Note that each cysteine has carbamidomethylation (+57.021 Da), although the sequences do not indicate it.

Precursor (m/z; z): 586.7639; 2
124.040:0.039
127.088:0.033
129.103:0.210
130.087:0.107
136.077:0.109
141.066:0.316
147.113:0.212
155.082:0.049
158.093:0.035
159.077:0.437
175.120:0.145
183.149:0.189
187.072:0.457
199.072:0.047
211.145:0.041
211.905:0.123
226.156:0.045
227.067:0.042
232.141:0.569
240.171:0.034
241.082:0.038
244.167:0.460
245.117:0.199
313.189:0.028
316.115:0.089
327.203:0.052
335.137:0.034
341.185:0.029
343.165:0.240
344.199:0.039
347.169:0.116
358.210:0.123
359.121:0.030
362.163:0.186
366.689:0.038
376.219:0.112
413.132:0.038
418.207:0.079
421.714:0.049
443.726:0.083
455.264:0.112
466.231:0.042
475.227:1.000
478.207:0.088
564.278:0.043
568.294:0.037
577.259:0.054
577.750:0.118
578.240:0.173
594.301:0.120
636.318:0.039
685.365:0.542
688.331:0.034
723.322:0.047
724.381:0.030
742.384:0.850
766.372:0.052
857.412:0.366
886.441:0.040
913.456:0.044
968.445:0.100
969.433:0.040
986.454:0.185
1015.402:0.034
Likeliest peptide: GEEDGPIGADGR
How sure: 99%
Precursor mass error: +2.3 ppm
Backbone bonds with an ion: 9 of 11
Source protein: HTH merR-type domain-containing protein (BruAb1_0794, Q57DX2)
Protein positions: 141-152
Taxon: Brucella abortus
Fragment matches:
124.040:0.039 unassigned
127.088:0.033 GP-CO internal
129.103:0.210 unassigned
130.087:0.107 unassigned
136.077:0.109 unassigned
141.066:0.316 unassigned
147.113:0.212 unassigned
155.082:0.049 GP internal
158.093:0.035 y1-NH3
159.077:0.437 a2
175.120:0.145 y1
183.149:0.189 PI-CO internal
187.072:0.457 b2
199.072:0.047 unassigned
211.145:0.041 PI internal
211.905:0.123 unassigned
226.156:0.045 unassigned
227.067:0.042 unassigned
232.141:0.569 y2
240.171:0.034 unassigned
241.082:0.038 unassigned
244.167:0.460 unassigned
245.117:0.199 unassigned
313.189:0.028 unassigned
316.115:0.089 b3
327.203:0.052 unassigned
335.137:0.034 unassigned
341.185:0.029 unassigned
343.165:0.240 unassigned
344.199:0.039 unassigned
347.169:0.116 y3
358.210:0.123 unassigned
359.121:0.030 unassigned
362.163:0.186 unassigned
366.689:0.038 unassigned
376.219:0.112 unassigned
413.132:0.038 b4-H2O
418.207:0.079 y4
421.714:0.049 unassigned
443.726:0.083 unassigned
455.264:0.112 unassigned
466.231:0.042 unassigned
475.227:1.000 y5
478.207:0.088 unassigned
564.278:0.043 unassigned
568.294:0.037 unassigned
577.259:0.054 unassigned
577.750:0.118 unassigned
578.240:0.173 unassigned
594.301:0.120 unassigned
636.318:0.039 unassigned
685.365:0.542 y7
688.331:0.034 unassigned
723.322:0.047 unassigned
724.381:0.030 y8-H2O
742.384:0.850 y8
766.372:0.052 unassigned
857.412:0.366 y9
886.441:0.040 unassigned
913.456:0.044 unassigned
968.445:0.100 y10-H2O
969.433:0.040 y10-NH3
986.454:0.185 y10
1015.402:0.034 unassigned

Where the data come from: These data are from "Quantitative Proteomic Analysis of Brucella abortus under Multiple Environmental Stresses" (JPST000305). The sample material stems from Brucella abortus. Digested with trypsin. Instrument of acquisition: Q Exactive.